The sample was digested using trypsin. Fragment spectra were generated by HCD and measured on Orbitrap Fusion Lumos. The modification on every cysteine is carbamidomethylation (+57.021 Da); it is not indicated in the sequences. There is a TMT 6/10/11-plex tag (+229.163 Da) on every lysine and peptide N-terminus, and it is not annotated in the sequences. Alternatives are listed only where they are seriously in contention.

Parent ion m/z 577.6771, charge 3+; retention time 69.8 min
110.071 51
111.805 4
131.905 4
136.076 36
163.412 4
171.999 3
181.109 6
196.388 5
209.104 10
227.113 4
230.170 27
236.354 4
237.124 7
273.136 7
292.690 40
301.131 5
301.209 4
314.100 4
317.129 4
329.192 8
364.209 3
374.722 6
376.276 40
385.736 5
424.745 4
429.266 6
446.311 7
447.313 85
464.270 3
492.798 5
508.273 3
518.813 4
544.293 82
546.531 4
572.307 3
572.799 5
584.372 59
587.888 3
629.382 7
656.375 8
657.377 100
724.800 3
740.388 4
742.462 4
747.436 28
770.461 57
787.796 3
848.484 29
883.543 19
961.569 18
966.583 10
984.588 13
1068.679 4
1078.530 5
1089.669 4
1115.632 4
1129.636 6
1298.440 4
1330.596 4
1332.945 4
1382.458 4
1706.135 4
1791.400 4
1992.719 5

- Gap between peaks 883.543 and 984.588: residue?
  Measured gap 101.045 versus residue mass 101.048: a match to threonine (T).

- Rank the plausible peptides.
  AGADLILTYHAK
P(correct): 99%

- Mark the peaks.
  110.071 (imm H) | 136.076 (imm Y) | 181.109 (internal HA-CO) | 209.104 (internal HA) | 230.170 (whole tag) | 273.136 (internal YH-CO) | 292.690 (y3++) | 301.131 (internal YH) | 301.209 (b1) | 376.276 (y1) | 424.745 (y5++) | 429.266 (b3) | 447.313 (y2) | 544.293 (b4) | 584.372 (y3) | 629.382 (a5) | 657.377 (b5) | 742.462 (a6) | 747.436 (y4) | 770.461 (b6) | 848.484 (y5) | 883.543 (b7) | 961.569 (y6) | 966.583 (b8-H2O) | 984.588 (b8) | 1129.636 (b9-H2O)

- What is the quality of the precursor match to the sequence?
  The calculated m/z comes out at 577.6784, for an error of -2.2 ppm.